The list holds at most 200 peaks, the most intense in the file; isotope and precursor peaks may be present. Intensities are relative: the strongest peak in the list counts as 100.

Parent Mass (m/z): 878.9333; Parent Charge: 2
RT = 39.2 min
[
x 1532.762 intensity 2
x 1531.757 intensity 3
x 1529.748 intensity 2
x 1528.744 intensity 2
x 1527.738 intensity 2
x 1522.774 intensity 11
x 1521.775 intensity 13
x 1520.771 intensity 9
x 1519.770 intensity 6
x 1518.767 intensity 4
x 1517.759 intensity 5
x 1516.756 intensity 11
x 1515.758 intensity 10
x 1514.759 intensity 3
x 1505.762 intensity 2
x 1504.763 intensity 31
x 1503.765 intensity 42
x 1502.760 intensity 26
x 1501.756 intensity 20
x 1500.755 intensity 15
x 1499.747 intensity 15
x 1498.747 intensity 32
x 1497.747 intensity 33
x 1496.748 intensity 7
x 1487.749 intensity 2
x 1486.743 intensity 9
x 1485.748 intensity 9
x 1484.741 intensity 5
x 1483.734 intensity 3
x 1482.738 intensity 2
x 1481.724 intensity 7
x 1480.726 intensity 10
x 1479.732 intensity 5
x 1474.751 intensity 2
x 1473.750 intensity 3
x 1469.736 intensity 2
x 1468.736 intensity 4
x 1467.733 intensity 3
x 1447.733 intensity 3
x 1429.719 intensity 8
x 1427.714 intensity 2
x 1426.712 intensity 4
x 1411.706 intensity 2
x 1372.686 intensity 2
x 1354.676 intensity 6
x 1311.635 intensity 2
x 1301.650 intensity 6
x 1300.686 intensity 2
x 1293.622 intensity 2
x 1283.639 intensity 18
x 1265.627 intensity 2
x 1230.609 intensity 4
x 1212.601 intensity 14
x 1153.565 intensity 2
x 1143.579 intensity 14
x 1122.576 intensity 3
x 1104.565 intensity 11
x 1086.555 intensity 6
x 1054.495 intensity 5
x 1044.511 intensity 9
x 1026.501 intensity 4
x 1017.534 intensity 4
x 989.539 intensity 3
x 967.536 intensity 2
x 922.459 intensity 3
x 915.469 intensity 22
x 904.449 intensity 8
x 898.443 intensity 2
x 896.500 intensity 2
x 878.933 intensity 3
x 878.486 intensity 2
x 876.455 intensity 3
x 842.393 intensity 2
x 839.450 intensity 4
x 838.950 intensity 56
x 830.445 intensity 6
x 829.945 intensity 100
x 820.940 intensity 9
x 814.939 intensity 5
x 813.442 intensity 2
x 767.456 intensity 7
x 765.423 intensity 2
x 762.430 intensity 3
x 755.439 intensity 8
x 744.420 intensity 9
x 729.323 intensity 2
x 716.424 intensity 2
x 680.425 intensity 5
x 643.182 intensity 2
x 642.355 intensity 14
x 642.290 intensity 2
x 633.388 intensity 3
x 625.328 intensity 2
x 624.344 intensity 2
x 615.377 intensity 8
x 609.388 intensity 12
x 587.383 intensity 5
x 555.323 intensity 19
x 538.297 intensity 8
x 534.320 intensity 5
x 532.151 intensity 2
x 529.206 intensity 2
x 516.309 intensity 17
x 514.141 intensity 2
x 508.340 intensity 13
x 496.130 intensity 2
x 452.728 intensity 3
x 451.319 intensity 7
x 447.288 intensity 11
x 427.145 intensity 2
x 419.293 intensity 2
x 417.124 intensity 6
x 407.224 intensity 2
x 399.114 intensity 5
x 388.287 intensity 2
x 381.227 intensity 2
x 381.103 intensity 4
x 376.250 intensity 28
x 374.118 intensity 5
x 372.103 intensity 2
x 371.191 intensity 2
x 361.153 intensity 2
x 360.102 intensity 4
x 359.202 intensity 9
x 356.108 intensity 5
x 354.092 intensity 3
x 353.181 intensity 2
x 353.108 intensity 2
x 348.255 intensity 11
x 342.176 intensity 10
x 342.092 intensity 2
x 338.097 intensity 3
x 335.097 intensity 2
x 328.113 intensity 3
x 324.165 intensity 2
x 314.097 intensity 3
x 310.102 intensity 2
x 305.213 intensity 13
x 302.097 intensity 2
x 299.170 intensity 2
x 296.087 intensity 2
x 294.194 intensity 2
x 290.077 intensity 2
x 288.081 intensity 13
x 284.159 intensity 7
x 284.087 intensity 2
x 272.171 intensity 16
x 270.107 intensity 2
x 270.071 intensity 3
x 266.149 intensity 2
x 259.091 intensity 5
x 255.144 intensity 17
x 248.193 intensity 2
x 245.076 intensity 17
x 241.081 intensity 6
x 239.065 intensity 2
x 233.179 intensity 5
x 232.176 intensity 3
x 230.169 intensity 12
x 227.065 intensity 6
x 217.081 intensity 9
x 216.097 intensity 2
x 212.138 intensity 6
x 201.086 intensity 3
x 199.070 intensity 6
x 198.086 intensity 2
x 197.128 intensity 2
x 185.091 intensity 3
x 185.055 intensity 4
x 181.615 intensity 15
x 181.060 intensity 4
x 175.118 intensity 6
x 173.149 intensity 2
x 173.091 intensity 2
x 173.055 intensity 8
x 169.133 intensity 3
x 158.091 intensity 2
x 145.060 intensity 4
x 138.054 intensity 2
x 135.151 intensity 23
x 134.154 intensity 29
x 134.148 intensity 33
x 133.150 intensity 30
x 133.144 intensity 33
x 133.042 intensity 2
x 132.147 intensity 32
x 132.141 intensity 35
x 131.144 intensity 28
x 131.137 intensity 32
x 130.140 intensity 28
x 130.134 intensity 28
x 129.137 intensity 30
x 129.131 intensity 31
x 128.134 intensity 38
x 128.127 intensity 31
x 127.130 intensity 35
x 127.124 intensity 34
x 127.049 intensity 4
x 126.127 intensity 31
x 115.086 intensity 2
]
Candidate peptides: {"[TMTpro]-AAS[Phospho]VEC[Carbamidomethyl]ISPVSPR": "99%"}
Modified residues: a TMTpro tag on the N-terminus, phosphorylation on S3 and carbamidomethylation on C6 | Formula: C65[13C]7H123N18[15N]2O26PS | Precursor mass error: -1.8 ppm | Backbone bonds with an ion: 11 of 12 | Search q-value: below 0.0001 | From protein: SHC-transforming protein 3 (SHC3, Q92529) | Neutral mass: 1755.852 Da
Interpreted peaks:
m/z 126.127: reporter ion
m/z 127.124: reporter ion
m/z 127.130: reporter ion
m/z 128.127: reporter ion
m/z 128.134: reporter ion
m/z 129.131: reporter ion
m/z 129.137: reporter ion
m/z 130.134: reporter ion
m/z 130.140: reporter ion
m/z 131.137: reporter ion
m/z 131.144: reporter ion
m/z 132.141: reporter ion
m/z 132.147: reporter ion
m/z 133.042: imm(C(cam))
m/z 133.144: reporter ion
m/z 133.150: reporter ion
m/z 134.148: reporter ion
m/z 134.154: reporter ion
m/z 135.151: reporter ion
m/z 158.091: y1-NH3
m/z 175.118: y1
m/z 255.144: y2-NH3
m/z 266.149: int. SPV-H2O
m/z 272.171: y2
m/z 284.159: int. SPV
m/z 305.213: tag ion
m/z 342.176: y3-NH3
m/z 348.255: a1
m/z 359.202: y3
m/z 361.153: int. C[Carbamidomethyl]IS
m/z 371.191: int. SPVS
m/z 376.250: b1
m/z 419.293: a2
m/z 447.288: b2
m/z 516.309: b3-H3PO4
m/z 538.297: y5-NH3
m/z 555.323: y5
m/z 615.377: b4-H3PO4
m/z 624.344: y6-H2O
m/z 625.328: y6-NH3
m/z 642.355: y6
m/z 744.420: b5-H3PO4
m/z 755.439: y7
m/z 829.945: precursor-H3PO4 2+
m/z 830.445: precursor-H3PO4 2+ isotope
m/z 842.393: b5
m/z 878.933: precursor 2+
m/z 898.443: y8-NH3
m/z 904.449: b6-H3PO4
m/z 915.469: y8
m/z 1017.534: b7-H3PO4
m/z 1026.501: y9-H2O
m/z 1044.511: y9
m/z 1104.565: b8-H3PO4
m/z 1143.579: y10
m/z 1212.601: y11-H3PO4
m/z 1283.639: y12-H3PO4
m/z 1300.686: b10-H3PO4

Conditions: The biological source of the sample is Homo sapiens. Conditions of this sample: strain: RPE1; material: cells; tmt mix: wild type and Cdh1 mutant, barasertib and untreated. The digesting enzyme was trypsin. Mass spectrometer Orbitrap Eclipse, fragmentation HCD.